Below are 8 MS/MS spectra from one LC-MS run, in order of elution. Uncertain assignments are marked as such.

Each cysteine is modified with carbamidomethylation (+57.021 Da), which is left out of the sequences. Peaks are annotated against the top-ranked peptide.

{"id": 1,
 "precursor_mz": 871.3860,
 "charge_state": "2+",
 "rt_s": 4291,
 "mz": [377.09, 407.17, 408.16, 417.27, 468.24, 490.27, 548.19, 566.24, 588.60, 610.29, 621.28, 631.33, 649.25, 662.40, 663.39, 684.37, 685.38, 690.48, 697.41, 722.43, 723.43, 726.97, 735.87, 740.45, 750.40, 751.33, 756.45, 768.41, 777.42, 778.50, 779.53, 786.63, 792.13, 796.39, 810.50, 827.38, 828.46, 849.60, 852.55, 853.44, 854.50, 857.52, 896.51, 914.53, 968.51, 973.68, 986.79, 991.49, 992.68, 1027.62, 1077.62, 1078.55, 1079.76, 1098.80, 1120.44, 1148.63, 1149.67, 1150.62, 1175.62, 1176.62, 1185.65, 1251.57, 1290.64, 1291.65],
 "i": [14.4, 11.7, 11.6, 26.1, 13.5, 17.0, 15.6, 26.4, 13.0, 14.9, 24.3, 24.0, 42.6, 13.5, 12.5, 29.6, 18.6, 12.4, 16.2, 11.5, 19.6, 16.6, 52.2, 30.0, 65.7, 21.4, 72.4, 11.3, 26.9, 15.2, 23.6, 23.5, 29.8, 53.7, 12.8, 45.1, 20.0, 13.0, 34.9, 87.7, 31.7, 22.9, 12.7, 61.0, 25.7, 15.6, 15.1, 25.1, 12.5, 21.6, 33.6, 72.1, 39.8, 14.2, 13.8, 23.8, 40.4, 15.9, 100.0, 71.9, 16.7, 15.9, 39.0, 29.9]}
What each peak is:
mz,ion
377.09,y(3)
490.27,y(4)
621.28,y(5)
750.40,y(6)
1078.55,y(9)
1175.62,y(10)
588.60,y(10)++
1290.64,y(11)
792.13,y(13)++
566.24,b(5)
777.42,b(7)
991.49,b(9)
1120.44,b(10)
1251.57,b(11)
548.19,b(5)-H2O
751.33,y(6) isotope
778.50,b(7) isotope
992.68,b(9) isotope
1176.62,y(10) isotope
1291.65,y(11) isotope
What it could be:
#1 GTYEDPNTIEMLSDR as its M+1 isotope | probable, 90%

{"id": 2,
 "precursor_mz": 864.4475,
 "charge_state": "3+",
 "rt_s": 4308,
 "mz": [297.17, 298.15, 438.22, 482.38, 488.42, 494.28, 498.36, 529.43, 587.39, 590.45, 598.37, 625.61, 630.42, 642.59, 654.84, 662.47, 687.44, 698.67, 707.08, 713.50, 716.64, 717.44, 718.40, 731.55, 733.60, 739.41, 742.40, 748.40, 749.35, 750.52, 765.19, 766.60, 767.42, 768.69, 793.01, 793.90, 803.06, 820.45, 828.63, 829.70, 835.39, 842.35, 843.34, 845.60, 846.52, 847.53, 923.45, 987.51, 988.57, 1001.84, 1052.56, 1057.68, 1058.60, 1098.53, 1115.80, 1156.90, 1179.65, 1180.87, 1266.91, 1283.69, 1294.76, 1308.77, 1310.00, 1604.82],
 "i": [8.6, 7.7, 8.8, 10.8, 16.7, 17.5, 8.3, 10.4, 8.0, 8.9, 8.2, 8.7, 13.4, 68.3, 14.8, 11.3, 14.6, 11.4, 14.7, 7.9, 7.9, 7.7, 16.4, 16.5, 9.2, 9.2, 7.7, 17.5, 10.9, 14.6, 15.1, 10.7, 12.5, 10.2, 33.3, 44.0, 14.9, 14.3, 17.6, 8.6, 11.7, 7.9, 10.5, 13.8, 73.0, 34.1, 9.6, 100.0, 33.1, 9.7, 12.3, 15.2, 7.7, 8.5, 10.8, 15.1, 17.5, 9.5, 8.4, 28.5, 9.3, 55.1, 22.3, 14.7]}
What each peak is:
mz,ion
488.42,y(4)
718.40,y(6)
987.51,y(9)
494.28,y(9)++
1283.69,y(12)
642.59,y(12)++
707.08,y(13)++
793.01,y(22)+++
1179.65,b(11)
590.45,b(11)++
1308.77,b(12)
654.84,b(12)++
1604.82,b(15)
803.06,b(15)++
1052.56,b(20)++
1098.53,y(10)-NH3
842.35,b(16)-H2O++
988.57,y(9) isotope
What it could be:
#1 LTVLDRPVEGVEPAQPGDTEPPFK | probable, 90%

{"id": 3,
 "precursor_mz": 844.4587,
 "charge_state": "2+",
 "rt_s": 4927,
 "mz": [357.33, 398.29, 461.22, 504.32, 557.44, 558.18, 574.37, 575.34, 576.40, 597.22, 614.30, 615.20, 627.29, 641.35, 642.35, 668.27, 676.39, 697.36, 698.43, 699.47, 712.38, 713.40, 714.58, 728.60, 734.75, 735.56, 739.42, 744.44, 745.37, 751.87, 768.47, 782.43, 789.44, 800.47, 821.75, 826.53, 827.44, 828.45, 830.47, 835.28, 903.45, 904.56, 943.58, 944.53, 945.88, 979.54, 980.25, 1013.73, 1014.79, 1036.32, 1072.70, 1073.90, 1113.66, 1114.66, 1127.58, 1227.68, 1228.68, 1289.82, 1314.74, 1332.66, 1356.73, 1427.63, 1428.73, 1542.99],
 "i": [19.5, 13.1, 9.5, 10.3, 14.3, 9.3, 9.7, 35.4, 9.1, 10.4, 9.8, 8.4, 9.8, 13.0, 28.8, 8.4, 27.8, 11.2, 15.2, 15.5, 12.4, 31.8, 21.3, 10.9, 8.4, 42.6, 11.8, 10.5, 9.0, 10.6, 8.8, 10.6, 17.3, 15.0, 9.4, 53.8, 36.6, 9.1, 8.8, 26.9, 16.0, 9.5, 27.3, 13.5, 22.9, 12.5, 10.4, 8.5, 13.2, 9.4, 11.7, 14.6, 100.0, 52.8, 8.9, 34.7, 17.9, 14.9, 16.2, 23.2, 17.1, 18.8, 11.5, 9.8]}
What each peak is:
mz,ion
504.32,y(4)
676.39,y(6)
789.44,y(7)
903.45,y(8)
1113.66,y(10)
1227.68,y(11)
1356.73,y(12)
1427.63,y(13)
461.22,b(4)
768.47,b(7)-NH3
575.34,y(5) or b(5)
904.56,y(8) isotope
1114.66,y(10) isotope
1228.68,y(11) isotope
1428.73,y(13) isotope
What it could be:
#1 FLAENPLNLTAEEVK | probable, 90%

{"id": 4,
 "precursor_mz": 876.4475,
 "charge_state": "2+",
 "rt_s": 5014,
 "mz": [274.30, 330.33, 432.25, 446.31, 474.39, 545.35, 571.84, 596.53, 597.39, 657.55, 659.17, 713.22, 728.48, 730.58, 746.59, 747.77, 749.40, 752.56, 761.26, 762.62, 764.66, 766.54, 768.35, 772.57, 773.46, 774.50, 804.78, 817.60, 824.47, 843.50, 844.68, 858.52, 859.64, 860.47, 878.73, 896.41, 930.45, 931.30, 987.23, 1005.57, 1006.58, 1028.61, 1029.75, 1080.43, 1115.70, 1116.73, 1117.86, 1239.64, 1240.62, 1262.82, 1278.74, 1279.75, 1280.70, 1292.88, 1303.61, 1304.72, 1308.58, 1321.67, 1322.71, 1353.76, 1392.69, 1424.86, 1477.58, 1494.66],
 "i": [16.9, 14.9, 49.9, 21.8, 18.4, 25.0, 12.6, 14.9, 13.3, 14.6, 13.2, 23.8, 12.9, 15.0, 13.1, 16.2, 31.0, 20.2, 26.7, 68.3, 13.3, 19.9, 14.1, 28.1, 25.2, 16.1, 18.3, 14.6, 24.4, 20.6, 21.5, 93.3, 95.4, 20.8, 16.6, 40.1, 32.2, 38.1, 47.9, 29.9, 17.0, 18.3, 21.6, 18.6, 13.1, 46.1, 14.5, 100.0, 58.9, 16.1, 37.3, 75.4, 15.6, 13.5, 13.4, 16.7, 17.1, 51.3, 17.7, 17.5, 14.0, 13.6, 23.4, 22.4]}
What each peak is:
mz,ion
432.25,y(4)
545.35,y(5)
772.57,y(7)
843.50,y(8)
1028.61,y(10)
1115.70,y(11)
1278.74,y(12)
474.39,b(5)
1303.61,b(13)-NH3
446.31,a(5)
What it could be:
#1 DSSAIYSNAANILGVEK | probable, 85%

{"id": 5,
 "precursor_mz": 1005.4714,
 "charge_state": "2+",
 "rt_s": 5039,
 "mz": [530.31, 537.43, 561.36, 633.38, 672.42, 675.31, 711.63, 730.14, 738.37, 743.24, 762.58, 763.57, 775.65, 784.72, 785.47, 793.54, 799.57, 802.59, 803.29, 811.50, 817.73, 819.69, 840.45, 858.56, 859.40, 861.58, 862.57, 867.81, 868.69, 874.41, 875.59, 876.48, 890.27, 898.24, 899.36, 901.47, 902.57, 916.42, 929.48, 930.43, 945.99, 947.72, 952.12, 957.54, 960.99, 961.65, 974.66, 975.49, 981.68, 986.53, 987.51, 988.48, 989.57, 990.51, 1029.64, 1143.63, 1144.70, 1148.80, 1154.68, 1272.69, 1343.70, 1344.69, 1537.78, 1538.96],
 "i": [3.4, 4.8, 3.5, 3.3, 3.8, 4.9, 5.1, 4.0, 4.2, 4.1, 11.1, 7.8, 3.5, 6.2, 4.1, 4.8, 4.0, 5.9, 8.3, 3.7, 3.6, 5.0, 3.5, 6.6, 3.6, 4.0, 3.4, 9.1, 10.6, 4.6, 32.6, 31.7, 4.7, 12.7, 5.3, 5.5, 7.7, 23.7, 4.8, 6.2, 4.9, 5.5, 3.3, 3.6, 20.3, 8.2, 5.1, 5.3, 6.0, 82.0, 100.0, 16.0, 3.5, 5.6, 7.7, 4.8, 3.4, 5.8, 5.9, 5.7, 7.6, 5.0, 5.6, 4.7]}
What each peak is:
mz,ion
1029.64,y(8)
1143.63,y(9)
1272.69,y(10)
1343.70,y(11)
672.42,y(11)++
1537.78,y(13)
530.31,b(5)
981.68,b(9)
960.99,b(16)++
1144.70,y(9) isotope
1344.69,y(11) isotope
1538.96,y(13) isotope
What it could be:
#1 PDFLGHAENPLREEEWA | secure, 99%

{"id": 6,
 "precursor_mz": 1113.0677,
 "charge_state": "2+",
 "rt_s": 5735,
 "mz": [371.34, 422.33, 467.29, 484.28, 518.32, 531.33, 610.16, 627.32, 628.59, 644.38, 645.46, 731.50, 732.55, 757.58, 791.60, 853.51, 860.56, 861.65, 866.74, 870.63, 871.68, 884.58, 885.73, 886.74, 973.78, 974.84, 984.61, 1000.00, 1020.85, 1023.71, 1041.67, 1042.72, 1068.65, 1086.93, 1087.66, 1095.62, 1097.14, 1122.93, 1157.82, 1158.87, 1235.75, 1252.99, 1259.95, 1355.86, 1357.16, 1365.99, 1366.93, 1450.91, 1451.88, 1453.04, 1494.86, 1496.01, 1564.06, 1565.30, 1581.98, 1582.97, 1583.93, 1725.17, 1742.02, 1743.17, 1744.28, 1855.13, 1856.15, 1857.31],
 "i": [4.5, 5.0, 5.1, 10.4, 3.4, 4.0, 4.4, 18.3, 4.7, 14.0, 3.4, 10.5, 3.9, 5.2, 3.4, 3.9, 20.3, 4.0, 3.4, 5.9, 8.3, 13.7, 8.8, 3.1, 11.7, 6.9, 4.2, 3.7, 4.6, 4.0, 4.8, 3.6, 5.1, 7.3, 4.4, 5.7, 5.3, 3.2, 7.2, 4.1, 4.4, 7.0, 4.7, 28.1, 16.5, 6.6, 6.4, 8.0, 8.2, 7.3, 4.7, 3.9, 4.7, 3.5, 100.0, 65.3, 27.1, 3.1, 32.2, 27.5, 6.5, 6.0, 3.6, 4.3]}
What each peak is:
mz,ion
531.33,y(4)
731.50,y(6)
860.56,y(7)
973.78,y(8)
1086.93,y(9)
1157.82,y(10)
1355.86,y(12)
1581.98,y(14)
791.60,y(14)++
1742.02,y(15)
871.68,y(15)++
1855.13,y(16)
1020.85,y(18)++
371.34,b(4)
484.28,b(5)
870.63,b(8)
1365.99,b(13)
1494.86,b(14)
467.29,b(5)-NH3
627.32,b(6)-NH3
853.51,b(8)-NH3
1235.75,b(12)-NH3
644.38,b(6) or y(5)
732.55,y(6) isotope
861.65,y(7) isotope
974.84,y(8) isotope
1158.87,y(10) isotope
1366.93,b(13) isotope
1496.01,b(14) isotope
1582.97,y(14) isotope
1743.17,y(15) isotope
1856.15,y(16) isotope
What it could be:
#1 NAANLCPEPTALIESLNELR | secure, 99%

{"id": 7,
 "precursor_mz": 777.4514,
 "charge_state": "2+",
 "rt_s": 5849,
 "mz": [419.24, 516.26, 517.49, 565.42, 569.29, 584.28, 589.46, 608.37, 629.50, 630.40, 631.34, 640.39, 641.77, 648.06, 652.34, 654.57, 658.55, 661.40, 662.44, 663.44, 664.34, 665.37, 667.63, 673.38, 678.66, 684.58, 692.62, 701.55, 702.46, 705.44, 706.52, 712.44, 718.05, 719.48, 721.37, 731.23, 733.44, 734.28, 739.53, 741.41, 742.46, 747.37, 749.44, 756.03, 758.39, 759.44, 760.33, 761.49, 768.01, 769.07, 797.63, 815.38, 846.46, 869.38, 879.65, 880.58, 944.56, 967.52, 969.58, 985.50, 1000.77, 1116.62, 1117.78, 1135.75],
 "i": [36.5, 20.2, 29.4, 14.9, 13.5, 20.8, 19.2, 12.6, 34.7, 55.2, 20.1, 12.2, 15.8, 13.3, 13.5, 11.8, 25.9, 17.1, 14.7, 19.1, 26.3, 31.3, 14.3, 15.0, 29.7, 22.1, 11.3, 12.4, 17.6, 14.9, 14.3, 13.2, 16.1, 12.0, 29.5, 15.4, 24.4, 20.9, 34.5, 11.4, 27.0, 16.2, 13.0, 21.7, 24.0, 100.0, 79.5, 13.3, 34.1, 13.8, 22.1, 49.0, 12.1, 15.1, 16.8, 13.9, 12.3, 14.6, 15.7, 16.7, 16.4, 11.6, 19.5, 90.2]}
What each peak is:
mz,ion
419.24,y(4)
815.38,y(8)
985.50,y(10)
569.29,b(6)
739.53,b(8)
1135.75,b(12)
608.37,b(7)-H2O
1117.78,b(12)-H2O
768.01,prec-H2O++
What it could be:
#1 VATLLAGLPVTVPAMT | favoured, 70%

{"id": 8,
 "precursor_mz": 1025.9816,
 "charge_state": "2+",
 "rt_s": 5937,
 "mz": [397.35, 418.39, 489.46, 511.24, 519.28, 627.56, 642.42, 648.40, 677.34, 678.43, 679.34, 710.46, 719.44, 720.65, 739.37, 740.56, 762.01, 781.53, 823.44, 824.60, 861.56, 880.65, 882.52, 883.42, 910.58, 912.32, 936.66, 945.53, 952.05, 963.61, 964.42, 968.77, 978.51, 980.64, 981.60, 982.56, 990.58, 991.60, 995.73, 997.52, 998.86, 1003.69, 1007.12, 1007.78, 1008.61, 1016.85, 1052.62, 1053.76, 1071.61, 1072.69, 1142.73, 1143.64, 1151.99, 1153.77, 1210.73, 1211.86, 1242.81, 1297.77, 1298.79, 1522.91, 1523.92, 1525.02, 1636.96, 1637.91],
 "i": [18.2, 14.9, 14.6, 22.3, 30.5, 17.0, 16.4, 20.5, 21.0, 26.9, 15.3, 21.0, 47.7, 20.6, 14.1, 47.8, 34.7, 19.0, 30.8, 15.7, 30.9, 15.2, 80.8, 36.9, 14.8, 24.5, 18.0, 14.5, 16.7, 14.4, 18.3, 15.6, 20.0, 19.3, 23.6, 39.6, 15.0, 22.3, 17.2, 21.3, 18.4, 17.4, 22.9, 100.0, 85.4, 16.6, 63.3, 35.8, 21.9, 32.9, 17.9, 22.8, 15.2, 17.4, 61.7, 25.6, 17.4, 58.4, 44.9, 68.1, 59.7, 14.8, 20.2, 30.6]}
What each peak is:
mz,ion
418.39,y(3)
519.28,y(4)
648.40,y(5)
719.44,y(6)
882.52,y(7)
995.73,y(8)
1052.62,y(9)
1153.77,y(10)
1210.73,y(11)
1297.77,y(12)
1522.91,y(14)
762.01,y(14)++
1636.96,y(15)
978.51,y(8)-NH3
397.35,b(4)-NH3
511.24,b(5)-NH3
823.44,b(8)-NH3
980.64,b(10)-H2O
981.60,b(10)-NH3
1016.85,prec-H2O++
824.60,b(8)-NH3 isotope
883.42,y(7) isotope
1053.76,y(9) isotope
1211.86,y(11) isotope
1298.79,y(12) isotope
1523.92,y(14) isotope
What it could be:
#1 QGLDNPQSGTGLYAETGWR as its M+1 isotope | favoured, 75%
#2 QGLDN[+0.9840]PQSGTGLYAETGWR | outside chance, 10%

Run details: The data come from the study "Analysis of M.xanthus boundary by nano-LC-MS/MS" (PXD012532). Taxonomy: Myxococcus xanthus DK 1622. The sample: strain: DK1622; material: colony cells from interaction zone; medium: CTT agar (1.5%); pairing: wild type with wild type (non-boundary); genotype: wild type. Peptides were generated by digestion with trypsin. Spectra were acquired by CID fragmentation; the instrument was LTQ Orbitrap Velos. Fragment m/z values are accurate only to about 0.5.